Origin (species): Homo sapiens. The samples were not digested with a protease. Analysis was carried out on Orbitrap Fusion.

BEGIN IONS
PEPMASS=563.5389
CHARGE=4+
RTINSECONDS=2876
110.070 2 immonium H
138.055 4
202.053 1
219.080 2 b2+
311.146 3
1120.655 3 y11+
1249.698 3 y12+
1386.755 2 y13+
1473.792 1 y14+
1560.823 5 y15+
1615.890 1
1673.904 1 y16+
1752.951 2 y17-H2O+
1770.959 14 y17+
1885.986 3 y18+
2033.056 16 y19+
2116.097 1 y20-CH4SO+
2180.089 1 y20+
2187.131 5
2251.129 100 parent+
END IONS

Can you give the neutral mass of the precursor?
2250.126 Da, from (m/z − 1.00728) × 4.

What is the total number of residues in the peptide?
Peptide length = 21 residues.

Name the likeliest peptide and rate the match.
AM(ox)FDPLSSHEGASAVVRPKVH
ID confidence: 0.99

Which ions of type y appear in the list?
y11, y12, y13, y14, y15, y16, y17, y18, y19 and y20.

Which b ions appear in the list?
b2.

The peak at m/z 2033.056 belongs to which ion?
m/z 2033.056 is labelled y19+, which refers to the last 19 residues (FDPLSSHEGASAVVRPKVH), charge 1+.